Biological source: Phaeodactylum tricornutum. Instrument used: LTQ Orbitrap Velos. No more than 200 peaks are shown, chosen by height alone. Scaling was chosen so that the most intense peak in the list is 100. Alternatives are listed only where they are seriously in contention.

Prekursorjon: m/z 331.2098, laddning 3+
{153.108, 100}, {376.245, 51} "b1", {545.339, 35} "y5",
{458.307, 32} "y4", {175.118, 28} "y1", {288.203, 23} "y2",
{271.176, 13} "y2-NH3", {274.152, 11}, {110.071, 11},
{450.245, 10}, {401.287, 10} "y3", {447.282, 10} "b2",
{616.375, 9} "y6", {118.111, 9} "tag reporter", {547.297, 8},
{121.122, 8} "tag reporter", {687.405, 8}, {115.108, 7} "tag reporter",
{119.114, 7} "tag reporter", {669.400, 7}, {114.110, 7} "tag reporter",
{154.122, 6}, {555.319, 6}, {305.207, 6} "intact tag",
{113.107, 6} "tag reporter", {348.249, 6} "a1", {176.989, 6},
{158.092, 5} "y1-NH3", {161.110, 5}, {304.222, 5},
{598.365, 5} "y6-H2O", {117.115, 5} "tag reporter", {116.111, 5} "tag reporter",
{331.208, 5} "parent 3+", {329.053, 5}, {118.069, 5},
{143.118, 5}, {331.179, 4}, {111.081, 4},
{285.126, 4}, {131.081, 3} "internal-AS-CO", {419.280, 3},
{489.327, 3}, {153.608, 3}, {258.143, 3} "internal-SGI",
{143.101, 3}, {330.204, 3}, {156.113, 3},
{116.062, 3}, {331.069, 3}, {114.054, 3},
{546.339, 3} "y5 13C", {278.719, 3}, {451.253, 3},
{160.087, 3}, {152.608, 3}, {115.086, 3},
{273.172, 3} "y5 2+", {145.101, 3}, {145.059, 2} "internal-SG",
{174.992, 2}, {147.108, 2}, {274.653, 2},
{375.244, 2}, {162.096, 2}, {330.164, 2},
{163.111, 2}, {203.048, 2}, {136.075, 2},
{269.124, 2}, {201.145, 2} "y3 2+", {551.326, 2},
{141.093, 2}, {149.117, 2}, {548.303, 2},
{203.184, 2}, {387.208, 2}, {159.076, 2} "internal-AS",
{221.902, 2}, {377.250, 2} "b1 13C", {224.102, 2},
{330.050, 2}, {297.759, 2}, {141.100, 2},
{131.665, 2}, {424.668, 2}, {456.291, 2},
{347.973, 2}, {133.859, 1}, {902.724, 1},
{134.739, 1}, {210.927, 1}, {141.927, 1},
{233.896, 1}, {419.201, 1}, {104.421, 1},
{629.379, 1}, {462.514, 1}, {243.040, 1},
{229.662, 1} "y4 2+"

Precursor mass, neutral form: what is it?
Neutral mass = 3 × (m/z − 1.00728) = 990.608 Da.

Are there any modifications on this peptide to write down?
Yes, the following: an iTRAQ 8-plex tag on the N-terminus.

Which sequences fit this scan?
1) (itraq8)-AASGIIR	almost certain, 99%

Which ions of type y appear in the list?
y1, y2, y3, y4, y5 and y6.

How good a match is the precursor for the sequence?
The m/z calculates to 331.2116, so the error is -5.3 ppm.

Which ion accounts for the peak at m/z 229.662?
The peak at m/z 229.662 is assigned to y4 2+, which represents the last 4 residues (GIIR), charge 2+.